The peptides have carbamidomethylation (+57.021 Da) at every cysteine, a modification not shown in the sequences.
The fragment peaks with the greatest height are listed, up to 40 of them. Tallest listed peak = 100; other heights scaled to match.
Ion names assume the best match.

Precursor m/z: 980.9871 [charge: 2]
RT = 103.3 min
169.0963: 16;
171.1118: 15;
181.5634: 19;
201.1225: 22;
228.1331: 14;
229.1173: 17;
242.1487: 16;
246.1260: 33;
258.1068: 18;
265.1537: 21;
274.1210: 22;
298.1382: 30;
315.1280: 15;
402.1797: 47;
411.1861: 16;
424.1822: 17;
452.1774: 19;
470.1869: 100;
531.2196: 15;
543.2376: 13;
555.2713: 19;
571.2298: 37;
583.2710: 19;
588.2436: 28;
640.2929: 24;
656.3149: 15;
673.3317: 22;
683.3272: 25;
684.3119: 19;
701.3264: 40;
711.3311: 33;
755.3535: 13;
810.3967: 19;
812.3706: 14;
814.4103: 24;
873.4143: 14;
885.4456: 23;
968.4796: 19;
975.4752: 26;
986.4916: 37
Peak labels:
m/z 265.1537: y2 +VF
m/z 975.4752: y10
m/z 274.1210: b2 +CL
m/z 402.1797: b3 +Q
m/z 531.2196: b4 +E
m/z 588.2436: b5 +G
m/z 701.3264: b6 +I
m/z 814.4103: b7 +L
m/z 885.4456: b8 +A
m/z 986.4916: b9 +T
m/z 968.4796: b9-H2O
m/z 246.1260: a2
m/z 673.3317: a6
m/z 228.1331: internal-GAV
m/z 242.1487: internal-IGA
m/z 258.1068: internal-AEG
m/z 298.1382: internal-PAE
m/z 315.1280: internal-QEG
m/z 470.1869: internal-PAEGD
m/z 583.2710: internal-PAEGDI
Sequences that fit: {"CLQEGILATPAEGDIGAVF": 0.99}
Mods: only the fixed ones; Molecular formula: C86H137N21O29S; Calculated monoisotopic mass: 1959.9612 Da; Precursor error: -0.8 ppm; Bond coverage: 9 of 18; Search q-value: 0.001; Termini: one end was not made by the enzyme

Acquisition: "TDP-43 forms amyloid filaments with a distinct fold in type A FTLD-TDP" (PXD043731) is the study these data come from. Taxon: Homo sapiens. Enzymatic digestion was performed using chymotrypsin. Fragmentation by HCD; spectra measured on Orbitrap Eclipse.